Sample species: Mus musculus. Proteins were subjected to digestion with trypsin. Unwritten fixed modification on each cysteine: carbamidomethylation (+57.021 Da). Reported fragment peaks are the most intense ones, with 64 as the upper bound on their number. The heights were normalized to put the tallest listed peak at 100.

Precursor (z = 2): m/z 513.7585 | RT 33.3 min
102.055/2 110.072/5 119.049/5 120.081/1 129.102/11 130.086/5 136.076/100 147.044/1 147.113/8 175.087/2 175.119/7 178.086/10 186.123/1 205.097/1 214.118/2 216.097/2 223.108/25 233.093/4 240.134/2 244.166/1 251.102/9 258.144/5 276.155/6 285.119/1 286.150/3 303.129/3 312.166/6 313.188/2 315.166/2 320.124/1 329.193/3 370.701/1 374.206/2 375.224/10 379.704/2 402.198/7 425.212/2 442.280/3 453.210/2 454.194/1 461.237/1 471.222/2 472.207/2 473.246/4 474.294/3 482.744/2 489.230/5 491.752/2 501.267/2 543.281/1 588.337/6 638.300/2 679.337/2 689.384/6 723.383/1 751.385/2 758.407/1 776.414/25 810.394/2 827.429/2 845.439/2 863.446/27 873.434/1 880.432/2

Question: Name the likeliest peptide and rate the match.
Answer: YSSTNVVEK (prob. 0.99)

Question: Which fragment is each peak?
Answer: {"imm. E": 102.055, "y1-H2O": 129.102, "y1-NH3": 130.086, "imm. Y": 136.076, "y1": 147.113, "internal NV-CO": 186.123, "internal NV": 214.118, "internal TN": 216.097, "a2": 223.108, "b2-H2O": 233.093, "b2": 251.102, "y2-H2O": 258.144, "y2": 276.155, "internal STN-H2O": 285.119, "internal STN": 303.129, "internal NVV": 313.188, "internal TNV": 315.166, "b3-H2O": 320.124, "y3": 375.224, "y7-H2O^2": 379.704, "internal STNV": 402.198, "y4": 474.294, "y5": 588.337, "y6": 689.384, "y7-H2O": 758.407, "y7": 776.414, "y8-H2O": 845.439, "y8": 863.446}

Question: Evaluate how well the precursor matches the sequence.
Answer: From the calculated m/z, 513.7587, an error of -0.5 ppm follows.

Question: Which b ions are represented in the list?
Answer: b2.

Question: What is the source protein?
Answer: B-cell receptor-associated protein 29 (Bcap29, Q61334), residues 73 to 81.

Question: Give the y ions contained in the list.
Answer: y1, y2, y3, y4, y5, y6, y7 and y8.